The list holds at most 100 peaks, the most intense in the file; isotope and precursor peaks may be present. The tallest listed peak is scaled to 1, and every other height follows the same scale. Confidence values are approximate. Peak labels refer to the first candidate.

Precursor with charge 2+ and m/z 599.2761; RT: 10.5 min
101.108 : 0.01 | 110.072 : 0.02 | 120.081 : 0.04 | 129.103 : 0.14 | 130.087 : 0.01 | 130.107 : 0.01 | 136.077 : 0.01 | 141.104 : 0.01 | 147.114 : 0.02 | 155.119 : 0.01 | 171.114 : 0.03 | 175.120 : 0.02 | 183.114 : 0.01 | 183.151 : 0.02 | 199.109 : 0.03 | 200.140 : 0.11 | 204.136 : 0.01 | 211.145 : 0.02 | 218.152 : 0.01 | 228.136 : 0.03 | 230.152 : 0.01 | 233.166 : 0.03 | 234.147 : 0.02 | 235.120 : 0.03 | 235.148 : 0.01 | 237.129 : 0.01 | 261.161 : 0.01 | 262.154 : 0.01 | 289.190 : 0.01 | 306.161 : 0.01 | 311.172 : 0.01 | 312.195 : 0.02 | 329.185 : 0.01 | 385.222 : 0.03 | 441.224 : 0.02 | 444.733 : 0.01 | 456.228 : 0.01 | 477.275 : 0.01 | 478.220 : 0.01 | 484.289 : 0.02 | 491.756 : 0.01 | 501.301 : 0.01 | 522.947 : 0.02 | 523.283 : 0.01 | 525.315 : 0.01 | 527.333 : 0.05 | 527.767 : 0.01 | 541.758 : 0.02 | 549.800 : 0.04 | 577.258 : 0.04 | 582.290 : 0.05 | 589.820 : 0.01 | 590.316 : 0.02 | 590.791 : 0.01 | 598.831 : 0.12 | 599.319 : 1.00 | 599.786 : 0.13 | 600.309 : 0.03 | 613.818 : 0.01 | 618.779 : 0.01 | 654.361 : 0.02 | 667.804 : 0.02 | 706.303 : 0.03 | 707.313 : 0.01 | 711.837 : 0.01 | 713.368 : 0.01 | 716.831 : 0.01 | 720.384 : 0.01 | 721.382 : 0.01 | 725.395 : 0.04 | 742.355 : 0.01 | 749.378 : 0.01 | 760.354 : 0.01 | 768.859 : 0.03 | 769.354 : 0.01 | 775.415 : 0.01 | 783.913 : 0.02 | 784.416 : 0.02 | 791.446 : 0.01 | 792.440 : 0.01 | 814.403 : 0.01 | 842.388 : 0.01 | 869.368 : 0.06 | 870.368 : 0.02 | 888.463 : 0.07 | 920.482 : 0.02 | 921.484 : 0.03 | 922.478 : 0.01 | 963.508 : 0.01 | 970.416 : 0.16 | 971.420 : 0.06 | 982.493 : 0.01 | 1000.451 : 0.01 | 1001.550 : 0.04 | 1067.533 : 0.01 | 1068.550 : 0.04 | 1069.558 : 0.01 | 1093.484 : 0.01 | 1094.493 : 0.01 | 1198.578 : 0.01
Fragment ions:
175.120  y1 +R
262.154  y2 +S
577.258  y5 +GEE
706.303  y6 +E
869.368  y7 +Y
970.416  y8 +T
228.136  b2 +NI
329.185  b3 +T
311.172  b3-H2O
200.140  a2
136.077  imm. Y
870.368  y7 iso1
971.420  y8 iso1
Candidate peptides:
- NITYEGEESR, 0.99
Mass error: +5.6 ppm; Matched intensity: 17%; Bonds covered: 6 of 9; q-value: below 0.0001; Organism: Acididesulfobacillus acetoxydans; Residues whose order the peaks leave open: N1-I2, G6-E8

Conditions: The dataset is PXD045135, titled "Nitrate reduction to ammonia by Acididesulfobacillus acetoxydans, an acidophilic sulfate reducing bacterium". Origin (species): Acididesulfobacillus acetoxydans. Sample conditions: strain: DSM 29876; material: cells; medium: anoxic basal medium with glycerol and yeast extract; time: mid-exponential phase; treatment: nitrate as electron acceptor (20 mM nitrate). Digested with trypsin. Recorded with HCD fragmentation (instrument: Orbitrap Exploris 480).